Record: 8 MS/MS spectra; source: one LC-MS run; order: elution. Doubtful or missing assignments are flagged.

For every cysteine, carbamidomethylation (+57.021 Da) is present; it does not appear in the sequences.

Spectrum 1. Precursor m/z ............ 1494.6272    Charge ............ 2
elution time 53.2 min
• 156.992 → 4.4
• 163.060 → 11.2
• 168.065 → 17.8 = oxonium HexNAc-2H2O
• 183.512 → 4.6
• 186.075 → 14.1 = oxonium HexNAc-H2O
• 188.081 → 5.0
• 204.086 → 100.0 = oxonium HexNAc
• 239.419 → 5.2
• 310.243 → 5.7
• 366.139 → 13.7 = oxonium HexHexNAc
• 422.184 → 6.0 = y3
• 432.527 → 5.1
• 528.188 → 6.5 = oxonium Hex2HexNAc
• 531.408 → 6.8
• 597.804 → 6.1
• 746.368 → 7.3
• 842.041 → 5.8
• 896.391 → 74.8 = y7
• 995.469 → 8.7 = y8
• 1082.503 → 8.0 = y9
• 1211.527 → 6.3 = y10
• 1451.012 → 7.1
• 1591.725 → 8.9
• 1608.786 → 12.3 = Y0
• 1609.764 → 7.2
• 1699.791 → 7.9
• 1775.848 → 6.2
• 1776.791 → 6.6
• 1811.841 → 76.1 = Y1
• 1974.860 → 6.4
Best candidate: LVAN(+1378.48)ESVPFETSCR with an M+1 precursor
Estimated confidence: 90%
PTMs: an N-glycan of composition HexNAc2Hex6 on N4; Calculated mass: 2986.2370 Da; Intensity explained: 75%; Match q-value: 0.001; Protein match: Transmembrane prolyl 4-hydroxylase (P4HTM, Q9NXG6); Organism: Homo sapiens; Order not fixed by the main ion series: L1-N4, P8-T11, S12-R14

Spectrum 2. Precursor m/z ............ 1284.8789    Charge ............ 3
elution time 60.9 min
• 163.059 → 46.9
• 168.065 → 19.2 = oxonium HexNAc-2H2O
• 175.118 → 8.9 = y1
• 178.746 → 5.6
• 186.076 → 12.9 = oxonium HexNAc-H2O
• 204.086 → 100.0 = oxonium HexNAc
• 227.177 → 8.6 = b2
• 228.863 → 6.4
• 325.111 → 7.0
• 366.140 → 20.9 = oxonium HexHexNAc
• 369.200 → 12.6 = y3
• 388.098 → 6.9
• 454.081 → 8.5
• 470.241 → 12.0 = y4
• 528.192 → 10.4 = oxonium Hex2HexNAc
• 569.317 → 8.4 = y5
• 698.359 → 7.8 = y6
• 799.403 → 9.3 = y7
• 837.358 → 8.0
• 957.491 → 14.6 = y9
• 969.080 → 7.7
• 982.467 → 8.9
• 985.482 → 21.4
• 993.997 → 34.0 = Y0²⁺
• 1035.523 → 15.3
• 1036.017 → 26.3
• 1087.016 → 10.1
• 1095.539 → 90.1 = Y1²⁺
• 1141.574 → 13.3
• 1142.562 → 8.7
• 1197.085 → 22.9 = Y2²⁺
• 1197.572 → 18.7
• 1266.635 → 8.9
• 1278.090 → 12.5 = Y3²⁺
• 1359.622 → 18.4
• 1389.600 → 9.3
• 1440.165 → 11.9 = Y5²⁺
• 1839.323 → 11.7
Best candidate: ILLTCSLN(+1864.63)DSATEVTGHR with an M+1 precursor
Estimated confidence: 90%
PTMs: an N-glycan of composition HexNAc2Hex9 on N8; Calculated mass: 3850.6182 Da; Intensity explained: 61%; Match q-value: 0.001; Protein match: Basigin (BSG, P35613); Organism: Homo sapiens; Order not fixed by the main ion series: L3-D9, S10-A11, G16-H17

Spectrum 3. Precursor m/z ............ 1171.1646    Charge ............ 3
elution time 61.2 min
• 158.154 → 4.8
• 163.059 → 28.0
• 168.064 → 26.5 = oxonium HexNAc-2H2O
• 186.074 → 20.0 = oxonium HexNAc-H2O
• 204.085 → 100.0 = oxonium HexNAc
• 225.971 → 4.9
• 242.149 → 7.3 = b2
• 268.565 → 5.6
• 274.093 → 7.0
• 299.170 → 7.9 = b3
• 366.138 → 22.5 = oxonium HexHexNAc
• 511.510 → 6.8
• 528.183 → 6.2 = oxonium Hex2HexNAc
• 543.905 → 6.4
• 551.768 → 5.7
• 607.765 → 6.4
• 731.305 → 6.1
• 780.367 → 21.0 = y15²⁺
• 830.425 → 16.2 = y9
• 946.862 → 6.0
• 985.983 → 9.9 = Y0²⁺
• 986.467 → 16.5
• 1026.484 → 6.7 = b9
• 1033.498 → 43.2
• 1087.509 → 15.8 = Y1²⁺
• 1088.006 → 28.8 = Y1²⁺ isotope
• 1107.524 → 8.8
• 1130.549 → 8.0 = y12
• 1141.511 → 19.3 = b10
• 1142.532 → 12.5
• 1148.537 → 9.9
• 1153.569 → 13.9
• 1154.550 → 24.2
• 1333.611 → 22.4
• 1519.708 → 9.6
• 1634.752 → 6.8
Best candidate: LQGLENWGQDPGVSAN(+1540.53)ASK
Estimated confidence: 90%
PTMs: an N-glycan of composition HexNAc2Hex7 on N16; Calculated mass: 3510.4779 Da; Intensity explained: 55%; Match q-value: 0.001; Protein match: Pre-B-cell leukemia transcription factor-interacting protein 1 (PBXIP1, Q96AQ6); Organism: Homo sapiens; Order not fixed by the main ion series: L1-Q2, E5-W7, G8-Q9, P11-K19

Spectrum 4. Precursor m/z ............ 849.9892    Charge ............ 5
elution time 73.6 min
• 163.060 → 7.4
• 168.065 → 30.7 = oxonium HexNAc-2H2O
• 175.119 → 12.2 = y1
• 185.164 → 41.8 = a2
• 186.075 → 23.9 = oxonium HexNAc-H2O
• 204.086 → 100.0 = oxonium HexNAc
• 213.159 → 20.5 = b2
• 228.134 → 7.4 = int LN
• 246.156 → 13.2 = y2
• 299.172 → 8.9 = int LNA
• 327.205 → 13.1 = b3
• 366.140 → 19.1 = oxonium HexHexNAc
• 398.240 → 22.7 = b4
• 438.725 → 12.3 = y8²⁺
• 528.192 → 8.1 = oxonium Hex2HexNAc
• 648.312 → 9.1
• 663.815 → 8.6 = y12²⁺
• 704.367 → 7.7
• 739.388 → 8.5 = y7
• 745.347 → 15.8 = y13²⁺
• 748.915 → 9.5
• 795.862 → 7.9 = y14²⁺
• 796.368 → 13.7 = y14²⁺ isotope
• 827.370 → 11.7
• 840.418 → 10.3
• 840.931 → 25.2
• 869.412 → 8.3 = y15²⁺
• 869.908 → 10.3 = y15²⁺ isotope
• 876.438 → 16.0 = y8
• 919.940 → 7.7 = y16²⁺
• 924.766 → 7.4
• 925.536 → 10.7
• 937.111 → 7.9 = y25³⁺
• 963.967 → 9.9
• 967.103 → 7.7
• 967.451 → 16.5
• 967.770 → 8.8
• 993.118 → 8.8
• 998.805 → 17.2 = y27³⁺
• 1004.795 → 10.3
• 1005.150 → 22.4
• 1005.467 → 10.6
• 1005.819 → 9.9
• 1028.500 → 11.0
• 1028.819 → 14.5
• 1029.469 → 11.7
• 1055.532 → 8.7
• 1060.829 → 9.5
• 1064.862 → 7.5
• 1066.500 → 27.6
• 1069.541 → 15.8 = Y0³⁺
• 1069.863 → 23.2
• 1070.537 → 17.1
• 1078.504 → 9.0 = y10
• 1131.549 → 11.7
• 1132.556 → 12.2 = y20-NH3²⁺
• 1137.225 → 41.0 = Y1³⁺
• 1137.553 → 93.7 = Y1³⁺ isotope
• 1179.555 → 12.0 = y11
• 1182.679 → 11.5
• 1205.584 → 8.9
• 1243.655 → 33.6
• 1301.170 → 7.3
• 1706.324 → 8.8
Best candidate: VLNAIEDNGLKNSTFTYFTSDHGGHLEAR carrying about 1038 Da of N-glycan of unsettled composition, taking the precursor as the M+1 isotope peak
Estimated confidence: 90%

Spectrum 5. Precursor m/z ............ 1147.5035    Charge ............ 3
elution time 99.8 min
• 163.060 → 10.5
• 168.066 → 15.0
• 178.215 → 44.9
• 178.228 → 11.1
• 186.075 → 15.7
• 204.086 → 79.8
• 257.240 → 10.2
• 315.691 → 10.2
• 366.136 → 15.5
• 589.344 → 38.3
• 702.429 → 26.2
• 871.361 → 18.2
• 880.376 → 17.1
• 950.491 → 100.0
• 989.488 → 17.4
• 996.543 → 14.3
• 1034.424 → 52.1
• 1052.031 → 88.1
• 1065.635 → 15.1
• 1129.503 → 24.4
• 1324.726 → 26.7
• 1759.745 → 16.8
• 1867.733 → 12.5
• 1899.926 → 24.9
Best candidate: none found

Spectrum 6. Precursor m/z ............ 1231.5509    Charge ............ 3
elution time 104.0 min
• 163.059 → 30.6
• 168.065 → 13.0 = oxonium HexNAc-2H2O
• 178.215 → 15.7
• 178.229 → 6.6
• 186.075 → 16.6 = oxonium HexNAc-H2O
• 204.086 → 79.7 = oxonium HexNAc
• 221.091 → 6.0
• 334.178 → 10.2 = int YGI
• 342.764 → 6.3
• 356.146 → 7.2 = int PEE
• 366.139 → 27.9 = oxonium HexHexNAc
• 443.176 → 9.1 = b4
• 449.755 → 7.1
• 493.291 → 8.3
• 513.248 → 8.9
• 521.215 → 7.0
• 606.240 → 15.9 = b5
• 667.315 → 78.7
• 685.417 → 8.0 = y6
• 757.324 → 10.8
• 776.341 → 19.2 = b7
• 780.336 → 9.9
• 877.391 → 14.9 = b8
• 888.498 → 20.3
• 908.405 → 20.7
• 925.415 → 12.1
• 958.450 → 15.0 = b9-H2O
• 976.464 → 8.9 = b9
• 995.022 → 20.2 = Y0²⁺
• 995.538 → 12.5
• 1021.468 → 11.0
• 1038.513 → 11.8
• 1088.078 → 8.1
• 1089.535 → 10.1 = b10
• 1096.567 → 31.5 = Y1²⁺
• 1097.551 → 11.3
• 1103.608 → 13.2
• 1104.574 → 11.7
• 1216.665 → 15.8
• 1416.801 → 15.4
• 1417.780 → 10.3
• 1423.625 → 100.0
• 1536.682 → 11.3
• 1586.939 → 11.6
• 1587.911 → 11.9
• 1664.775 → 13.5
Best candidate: SPEEYGITVISQPLN(+1702.58)LTK with an M+1 precursor
Estimated confidence: 90%
PTMs: an N-glycan of composition HexNAc2Hex8 on N15; Calculated mass: 3690.6280 Da; Intensity explained: 37%; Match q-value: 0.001; Protein match: Retinal-specific phospholipid-transporting ATPase ABCA4 (ABCA4, P78363); Organism: Homo sapiens; Order not fixed by the main ion series: S1-E4, G6-I7, S11-Q12, P13-K18

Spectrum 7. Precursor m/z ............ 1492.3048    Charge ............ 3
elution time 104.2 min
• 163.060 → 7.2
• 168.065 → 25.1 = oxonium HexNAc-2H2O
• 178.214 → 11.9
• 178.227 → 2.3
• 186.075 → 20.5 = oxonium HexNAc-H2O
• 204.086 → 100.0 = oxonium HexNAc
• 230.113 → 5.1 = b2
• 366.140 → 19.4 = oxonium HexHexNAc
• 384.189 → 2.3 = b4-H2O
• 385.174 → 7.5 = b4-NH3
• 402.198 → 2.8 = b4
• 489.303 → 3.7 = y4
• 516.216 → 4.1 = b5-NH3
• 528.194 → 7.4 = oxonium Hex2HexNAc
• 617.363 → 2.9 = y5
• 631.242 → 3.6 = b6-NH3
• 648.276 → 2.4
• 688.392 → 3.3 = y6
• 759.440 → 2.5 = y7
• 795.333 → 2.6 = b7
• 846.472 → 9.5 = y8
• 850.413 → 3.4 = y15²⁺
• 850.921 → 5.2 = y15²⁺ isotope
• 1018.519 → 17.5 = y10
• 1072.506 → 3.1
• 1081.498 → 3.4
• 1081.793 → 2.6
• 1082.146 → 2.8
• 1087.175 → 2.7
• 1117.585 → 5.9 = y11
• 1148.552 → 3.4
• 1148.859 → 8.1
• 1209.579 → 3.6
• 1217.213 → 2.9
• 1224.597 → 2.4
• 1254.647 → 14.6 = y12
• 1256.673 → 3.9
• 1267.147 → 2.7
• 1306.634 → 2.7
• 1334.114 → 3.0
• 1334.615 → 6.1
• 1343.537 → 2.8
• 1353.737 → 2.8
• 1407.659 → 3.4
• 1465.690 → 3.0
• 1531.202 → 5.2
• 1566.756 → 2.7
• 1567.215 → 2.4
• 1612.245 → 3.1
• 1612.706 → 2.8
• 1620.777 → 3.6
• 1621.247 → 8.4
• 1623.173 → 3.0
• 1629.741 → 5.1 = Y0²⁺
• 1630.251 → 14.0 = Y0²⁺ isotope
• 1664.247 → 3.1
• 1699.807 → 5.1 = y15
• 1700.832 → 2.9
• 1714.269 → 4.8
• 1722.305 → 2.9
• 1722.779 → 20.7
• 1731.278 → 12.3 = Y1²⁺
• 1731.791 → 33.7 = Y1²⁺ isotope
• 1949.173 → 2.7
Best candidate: QTTAMDFSYAN(+1216.42)ETVCWVHVGDSAAQTQLK
Estimated confidence: 90%
PTMs: an N-glycan of composition HexNAc2Hex5 on N11; Calculated mass: 4473.8986 Da; Intensity explained: 68%; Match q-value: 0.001; Protein match: Prolow-density lipoprotein receptor-related protein 1 (LRP1, Q07954); Organism: Homo sapiens; Order not fixed by the main ion series: Q1-T2, T3-A4, M5-F7, S8-V14, C15-V17, G20-D21, T26-K29

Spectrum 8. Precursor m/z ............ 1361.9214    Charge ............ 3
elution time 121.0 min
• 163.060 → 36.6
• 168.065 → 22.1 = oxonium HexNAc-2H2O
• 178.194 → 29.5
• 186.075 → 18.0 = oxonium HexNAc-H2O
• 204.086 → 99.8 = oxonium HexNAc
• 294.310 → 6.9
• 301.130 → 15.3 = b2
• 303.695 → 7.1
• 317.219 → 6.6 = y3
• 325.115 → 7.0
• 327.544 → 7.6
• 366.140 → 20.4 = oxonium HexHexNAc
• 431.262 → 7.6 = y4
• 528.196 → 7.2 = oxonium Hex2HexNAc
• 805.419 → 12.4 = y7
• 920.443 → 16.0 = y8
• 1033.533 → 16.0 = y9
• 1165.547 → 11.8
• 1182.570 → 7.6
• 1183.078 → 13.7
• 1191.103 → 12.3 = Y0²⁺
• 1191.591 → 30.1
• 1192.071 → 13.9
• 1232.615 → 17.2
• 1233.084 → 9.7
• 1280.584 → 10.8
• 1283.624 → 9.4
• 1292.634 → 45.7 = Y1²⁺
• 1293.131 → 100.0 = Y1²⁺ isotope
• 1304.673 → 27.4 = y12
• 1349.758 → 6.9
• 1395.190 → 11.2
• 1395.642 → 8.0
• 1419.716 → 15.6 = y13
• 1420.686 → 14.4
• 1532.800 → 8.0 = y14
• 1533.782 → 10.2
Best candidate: YHYN(+1702.58)ASLLDGTLLDSTWNLGK
Estimated confidence: 90%
PTMs: an N-glycan of composition HexNAc2Hex8 on N4; Calculated mass: 4082.7513 Da; Intensity explained: 63%; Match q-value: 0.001; Protein match: Peptidyl-prolyl cis-trans isomerase FKBP9 (FKBP9, O95302); Organism: Homo sapiens; Order not fixed by the main ion series: Y1-H2, Y3-L7, G10-L12, S15-W17, L19-K21

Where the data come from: Biological source: Homo sapiens. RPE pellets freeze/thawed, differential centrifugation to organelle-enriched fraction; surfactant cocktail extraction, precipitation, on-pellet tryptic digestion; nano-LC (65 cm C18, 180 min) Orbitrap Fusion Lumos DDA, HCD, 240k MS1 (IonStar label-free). Recorded for this sample: material: retinal pigment epithelium, organelle-enriched fraction; clinical group: early AMD (Minnesota Grading System stage 2). Proteolytic enzyme: trypsin. The mass spectrometer used for acquisition was Orbitrap Fusion Lumos.